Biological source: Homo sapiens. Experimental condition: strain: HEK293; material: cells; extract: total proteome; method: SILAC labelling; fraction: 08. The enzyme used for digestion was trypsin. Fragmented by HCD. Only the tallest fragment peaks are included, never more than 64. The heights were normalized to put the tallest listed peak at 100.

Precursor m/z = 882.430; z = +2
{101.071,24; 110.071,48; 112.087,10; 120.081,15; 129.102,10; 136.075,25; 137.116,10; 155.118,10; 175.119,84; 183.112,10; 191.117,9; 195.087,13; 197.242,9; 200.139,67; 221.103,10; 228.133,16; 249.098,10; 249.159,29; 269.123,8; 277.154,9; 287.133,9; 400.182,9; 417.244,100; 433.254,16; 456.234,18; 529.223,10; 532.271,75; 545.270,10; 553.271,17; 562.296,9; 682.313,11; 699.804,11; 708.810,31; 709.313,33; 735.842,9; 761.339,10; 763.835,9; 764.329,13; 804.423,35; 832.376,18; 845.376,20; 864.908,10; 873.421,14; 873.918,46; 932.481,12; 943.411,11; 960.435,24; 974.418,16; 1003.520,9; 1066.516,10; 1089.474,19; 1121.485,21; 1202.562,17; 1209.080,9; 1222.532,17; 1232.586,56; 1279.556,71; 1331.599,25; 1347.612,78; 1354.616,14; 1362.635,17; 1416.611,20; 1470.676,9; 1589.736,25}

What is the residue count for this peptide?
It contains 14 residues.

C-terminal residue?
Arginine, R.

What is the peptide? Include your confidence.
- YIRELEQANDDLER (firm, 99%)

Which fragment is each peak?
101.071 imm(Q) | 112.087 imm(R-NH3) | 136.075 imm(Y) | 175.119 y_1 | 249.159 a_2 | 277.154 b_2 | 287.133 y_2-NH3 | 417.244 y_3 | 433.254 b_3 | 532.271 y_4 | 545.270 b_4-NH3 | 562.296 b_4 | 735.842 y_12-NH3++ | 761.339 y_6 | 804.423 b_6 | 832.376 y_7 | 873.421 parent-H2O++ | 873.918 parent-NH3++ | 932.481 b_7 | 943.411 y_8-NH3 | 960.435 y_8 | 1003.520 b_8 | 1089.474 y_9 | 1202.562 y_10 | 1232.586 b_10 | 1331.599 y_11 | 1347.612 b_11 | 1470.676 y_12-NH3 | 1589.736 b_13

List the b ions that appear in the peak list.
b2, b3, b4, b6, b7, b8, b10, b11 and b13.